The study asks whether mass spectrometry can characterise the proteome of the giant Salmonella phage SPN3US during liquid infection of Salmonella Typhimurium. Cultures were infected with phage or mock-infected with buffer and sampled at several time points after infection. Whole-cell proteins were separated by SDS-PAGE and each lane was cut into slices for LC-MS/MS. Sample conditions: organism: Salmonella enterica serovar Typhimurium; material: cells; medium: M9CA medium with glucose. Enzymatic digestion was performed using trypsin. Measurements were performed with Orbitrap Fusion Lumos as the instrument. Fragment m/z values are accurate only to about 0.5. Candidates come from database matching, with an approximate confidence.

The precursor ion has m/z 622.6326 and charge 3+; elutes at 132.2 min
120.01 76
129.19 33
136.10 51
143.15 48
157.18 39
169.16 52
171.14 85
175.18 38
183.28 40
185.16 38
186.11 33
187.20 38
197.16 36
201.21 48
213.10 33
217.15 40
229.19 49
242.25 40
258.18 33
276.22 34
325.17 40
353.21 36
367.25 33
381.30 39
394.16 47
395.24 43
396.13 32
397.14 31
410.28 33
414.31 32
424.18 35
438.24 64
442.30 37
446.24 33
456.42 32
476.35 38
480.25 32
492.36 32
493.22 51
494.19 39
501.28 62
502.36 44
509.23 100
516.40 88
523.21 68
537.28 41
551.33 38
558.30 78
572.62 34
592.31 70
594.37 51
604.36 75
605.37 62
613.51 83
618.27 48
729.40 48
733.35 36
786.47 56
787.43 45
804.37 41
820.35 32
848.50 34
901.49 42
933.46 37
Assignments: imm Y at 136.10, y(2) at 276.22, b(3) at 394.16, y(4) at 446.24, b(4) at 493.22, b(5) at 592.31, y(6) at 618.27, y(7) at 733.35, y(8) at 804.37, b(7) at 820.35, y(9) or b(8) at 933.46
Suggested sequence: (+26.02)-M(+15.99)GYVVIDIEADGDVAEK (0.85)
PTMs: an acetaldehyde adduct on the N-terminus and oxidation on M1; Theoretical neutral mass: 1864.8764 Da; Precursor error: -0.3 ppm; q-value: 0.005; Observed mass: 1864.876 Da